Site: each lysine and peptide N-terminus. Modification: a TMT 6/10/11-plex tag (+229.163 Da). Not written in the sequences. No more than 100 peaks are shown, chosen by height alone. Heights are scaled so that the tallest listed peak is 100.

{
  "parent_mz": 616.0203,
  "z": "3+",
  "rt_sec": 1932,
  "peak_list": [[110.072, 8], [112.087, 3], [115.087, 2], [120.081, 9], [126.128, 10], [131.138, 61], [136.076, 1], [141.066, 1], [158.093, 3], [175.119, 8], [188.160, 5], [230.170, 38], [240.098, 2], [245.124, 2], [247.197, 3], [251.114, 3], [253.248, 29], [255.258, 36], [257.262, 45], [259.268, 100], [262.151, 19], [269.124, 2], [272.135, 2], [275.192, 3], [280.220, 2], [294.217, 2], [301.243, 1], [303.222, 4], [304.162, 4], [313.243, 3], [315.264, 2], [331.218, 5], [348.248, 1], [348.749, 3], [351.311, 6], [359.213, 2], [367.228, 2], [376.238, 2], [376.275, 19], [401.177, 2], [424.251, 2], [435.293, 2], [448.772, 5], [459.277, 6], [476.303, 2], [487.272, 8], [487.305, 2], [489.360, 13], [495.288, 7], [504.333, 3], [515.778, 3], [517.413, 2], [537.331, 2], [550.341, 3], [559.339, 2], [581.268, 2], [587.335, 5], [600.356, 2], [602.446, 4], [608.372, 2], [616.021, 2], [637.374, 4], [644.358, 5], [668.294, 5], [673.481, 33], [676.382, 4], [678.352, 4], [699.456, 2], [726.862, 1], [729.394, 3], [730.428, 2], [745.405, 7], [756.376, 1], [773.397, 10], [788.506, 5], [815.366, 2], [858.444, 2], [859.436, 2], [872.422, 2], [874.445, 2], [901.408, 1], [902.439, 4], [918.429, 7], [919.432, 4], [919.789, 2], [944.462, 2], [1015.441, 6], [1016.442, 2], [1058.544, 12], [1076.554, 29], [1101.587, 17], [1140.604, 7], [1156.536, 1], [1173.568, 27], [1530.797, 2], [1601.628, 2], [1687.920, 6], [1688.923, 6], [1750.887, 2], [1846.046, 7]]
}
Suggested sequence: TQQGEERDAIIK
Reliability: confident, 99%
Modifications: only the fixed ones
Molecular formula: C73[13C]8H138N20[15N]2O26
Precursor mass error: +1.6 ppm
Bonds covered: 11 of 11
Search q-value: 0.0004
Neutral mass: 1845.039 Da
Residues whose order the peaks leave open: none
Peak identities:
112.087,imm R-17
126.128,tag reporter
131.138,tag reporter
230.170,intact tag
303.222,a1
331.218,b1
376.275,y1
401.177,int. ERD
459.277,b2
489.360,y2
537.331,y7(2+)
559.339,a3
587.335,b3
602.446,y3
616.021,prec(3+)
644.358,b4
673.481,y4
745.405,a5
756.376,b5-17
773.397,b5
788.506,y5
874.445,a6
902.439,b6
1058.544,b7
1156.536,b8-17
1173.568,b8
1846.046,prec

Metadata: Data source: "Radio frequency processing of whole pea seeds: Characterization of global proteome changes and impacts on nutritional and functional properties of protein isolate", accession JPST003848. Derived from Lathyrus oleraceus subsp. oleraceus. Experimental condition: material: seed protein isolate. The protease used was trypsin. Instrument: Q Exactive.